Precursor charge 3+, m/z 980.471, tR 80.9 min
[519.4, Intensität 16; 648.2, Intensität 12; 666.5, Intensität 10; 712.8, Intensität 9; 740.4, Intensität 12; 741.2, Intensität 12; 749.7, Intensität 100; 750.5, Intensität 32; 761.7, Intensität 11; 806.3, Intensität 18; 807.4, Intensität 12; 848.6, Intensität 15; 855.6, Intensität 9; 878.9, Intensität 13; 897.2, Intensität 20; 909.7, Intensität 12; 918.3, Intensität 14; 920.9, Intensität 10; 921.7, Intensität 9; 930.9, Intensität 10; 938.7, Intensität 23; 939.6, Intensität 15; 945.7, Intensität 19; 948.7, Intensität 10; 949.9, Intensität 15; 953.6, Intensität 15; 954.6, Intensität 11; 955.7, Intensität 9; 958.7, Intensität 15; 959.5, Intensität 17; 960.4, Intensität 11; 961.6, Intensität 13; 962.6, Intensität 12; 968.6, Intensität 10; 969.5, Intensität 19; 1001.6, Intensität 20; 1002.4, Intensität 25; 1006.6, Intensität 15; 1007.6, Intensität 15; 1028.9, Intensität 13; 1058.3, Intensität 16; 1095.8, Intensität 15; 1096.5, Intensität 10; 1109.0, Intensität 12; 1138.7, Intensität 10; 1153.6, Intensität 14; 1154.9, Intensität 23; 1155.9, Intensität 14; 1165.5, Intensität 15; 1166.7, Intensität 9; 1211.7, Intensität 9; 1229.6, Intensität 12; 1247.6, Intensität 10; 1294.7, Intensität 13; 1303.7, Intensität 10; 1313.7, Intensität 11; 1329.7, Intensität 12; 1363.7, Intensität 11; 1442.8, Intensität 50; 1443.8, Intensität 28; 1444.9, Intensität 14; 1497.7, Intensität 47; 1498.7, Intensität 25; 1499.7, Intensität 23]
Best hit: GKDYFLTIGGNYLPSC[Carbamidomethyl]FGTSLEALC[Carbamidomethyl]R (confidence 99%)
Chemical formula: C131H199N33O40S2 | Calculated monoisotopic mass: 2938.3994 Da | Bonds covered: 11 of 25 | Source protein: Inositol polyphosphate 5-phosphatase OCRL (Ocrl, Q6NVF0) | Residues: 663-688 | Organism: Mus musculus | Stretches of unproven order: G1-F5, G9-Y12, P14-S15, G18-T19, S20-E22, A23-R26
Identified fragments: 519.4: y(4); 848.6: y(7); 1006.6: y(9); 1153.6: y(10); 1313.7: y(11); 1497.7: y(13); 749.7: y(13) 2+; 806.3: y(14) 2+; 1001.6: y(18) 2+; 1058.3: y(19) 2+; 1109.0: y(20) 2+; 1165.5: y(21) 2+; 938.7: b(8); 1329.7: b(12); 1442.8: b(13); 761.7: y(6) or b(14)-H2O 2+; 939.6: b(8) iso1; 1443.8: b(13) iso1; 1498.7: y(13) iso1

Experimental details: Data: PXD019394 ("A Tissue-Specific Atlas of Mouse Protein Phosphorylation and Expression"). Sample source (organism): Mus musculus. Recorded for this sample: run type: fraction series; material: brain; extract: whole proteome, in-gel tryptic digest; fraction: 5. Proteolytic enzyme: trypsin. The instrument in this experiment was LTQ Orbitrap; ions were fragmented by CID. Expect fragment mass errors of up to 0.5 m/z.